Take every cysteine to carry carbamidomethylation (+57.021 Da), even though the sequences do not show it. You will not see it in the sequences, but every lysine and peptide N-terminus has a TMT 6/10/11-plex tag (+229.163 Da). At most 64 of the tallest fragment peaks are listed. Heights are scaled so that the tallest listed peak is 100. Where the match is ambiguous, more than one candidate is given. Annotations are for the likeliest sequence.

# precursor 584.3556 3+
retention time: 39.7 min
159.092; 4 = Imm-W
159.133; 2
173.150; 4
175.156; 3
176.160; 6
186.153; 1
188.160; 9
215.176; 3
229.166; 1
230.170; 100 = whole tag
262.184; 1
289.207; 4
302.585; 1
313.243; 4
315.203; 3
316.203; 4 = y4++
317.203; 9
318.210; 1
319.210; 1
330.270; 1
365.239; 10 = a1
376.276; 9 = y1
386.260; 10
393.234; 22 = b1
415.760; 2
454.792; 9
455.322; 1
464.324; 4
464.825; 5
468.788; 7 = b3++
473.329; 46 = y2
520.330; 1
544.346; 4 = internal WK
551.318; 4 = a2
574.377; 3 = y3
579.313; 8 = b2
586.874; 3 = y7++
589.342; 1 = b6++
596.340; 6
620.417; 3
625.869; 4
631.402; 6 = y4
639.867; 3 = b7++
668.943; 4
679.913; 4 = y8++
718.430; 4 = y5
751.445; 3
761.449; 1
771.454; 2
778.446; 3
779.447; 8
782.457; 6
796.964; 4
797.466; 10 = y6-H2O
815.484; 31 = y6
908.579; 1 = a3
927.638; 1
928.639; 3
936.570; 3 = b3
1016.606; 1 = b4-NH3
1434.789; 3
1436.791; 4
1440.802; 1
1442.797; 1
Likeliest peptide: YWKPSGTPK
Confidence: almost certain
Formula: C75[13C]12H134N15[15N]3O19 | Precursor error: +3.6 ppm | Share of listed intensity explained: 67% | Protein match: Monoglyceride lipase (Mgll, O35678) | Residues: 34-42 | Species: Mus musculus | Residues whose order the peaks leave open: none

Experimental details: Sample source (organism): Mus musculus. Experimental condition: material: skeletal muscle. For digestion, trypsin was used. The spectra were recorded on Q Exactive HF.